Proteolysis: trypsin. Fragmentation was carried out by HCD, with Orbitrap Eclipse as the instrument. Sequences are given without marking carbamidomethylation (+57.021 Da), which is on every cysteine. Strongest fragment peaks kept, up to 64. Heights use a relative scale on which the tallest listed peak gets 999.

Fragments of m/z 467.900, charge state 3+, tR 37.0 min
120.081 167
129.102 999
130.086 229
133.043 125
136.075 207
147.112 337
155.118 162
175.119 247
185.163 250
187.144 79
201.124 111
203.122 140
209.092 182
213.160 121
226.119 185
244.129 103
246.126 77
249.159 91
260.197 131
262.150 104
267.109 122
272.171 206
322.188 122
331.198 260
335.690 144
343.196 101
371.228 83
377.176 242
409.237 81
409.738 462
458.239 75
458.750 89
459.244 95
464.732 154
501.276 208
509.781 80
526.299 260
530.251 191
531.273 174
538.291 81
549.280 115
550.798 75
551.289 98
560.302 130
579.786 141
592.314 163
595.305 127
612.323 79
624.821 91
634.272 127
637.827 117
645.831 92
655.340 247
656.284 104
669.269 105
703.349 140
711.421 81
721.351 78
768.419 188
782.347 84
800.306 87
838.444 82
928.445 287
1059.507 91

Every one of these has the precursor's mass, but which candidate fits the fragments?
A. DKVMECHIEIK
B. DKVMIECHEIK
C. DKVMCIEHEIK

Final answer: C, DKVMCIEHEIK. b and y ions with a match: 9 for A, 10 for B and 13 for C.

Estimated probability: 99%
Interpreted peaks: y1-H2O+ 129.102 | y1-NH3+ 130.086 | imm(C(cam)) 133.043 | y1+ 147.112 | b2-H2O+ 226.119 | b2+ 244.129 | y2+ 260.197 | b3+ 343.196 | y3-H2O+ 371.228 | y7++ 464.732 | y4+ 526.299 | y8++ 530.251 | y9++ 579.786 | b5+ 634.272 | y5+ 655.340 | y6+ 768.419 | y7+ 928.445 | y8+ 1059.507